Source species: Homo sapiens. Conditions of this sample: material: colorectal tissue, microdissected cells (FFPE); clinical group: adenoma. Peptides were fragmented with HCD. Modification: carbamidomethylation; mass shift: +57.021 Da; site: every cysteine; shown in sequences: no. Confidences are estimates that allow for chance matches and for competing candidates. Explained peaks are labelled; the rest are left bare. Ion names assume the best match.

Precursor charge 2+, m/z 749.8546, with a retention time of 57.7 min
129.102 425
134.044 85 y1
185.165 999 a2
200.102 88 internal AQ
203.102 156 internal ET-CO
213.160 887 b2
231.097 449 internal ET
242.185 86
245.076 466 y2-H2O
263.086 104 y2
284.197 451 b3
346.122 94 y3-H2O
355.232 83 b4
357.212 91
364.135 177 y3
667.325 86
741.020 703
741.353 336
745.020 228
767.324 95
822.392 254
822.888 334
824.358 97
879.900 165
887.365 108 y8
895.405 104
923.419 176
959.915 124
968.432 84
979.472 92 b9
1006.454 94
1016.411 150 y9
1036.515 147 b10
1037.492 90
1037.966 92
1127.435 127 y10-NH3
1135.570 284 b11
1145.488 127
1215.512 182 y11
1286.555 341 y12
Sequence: VLAAQETHEGVTED - 99%
Modified residues: none | Calculated mass: 1497.6947 Da | Precursor error: -0.0 ppm | Explained intensity: 59% | Cleavages seen: 10 of 13 | Organism: Homo sapiens | Precursor neutral mass: 1497.695 Da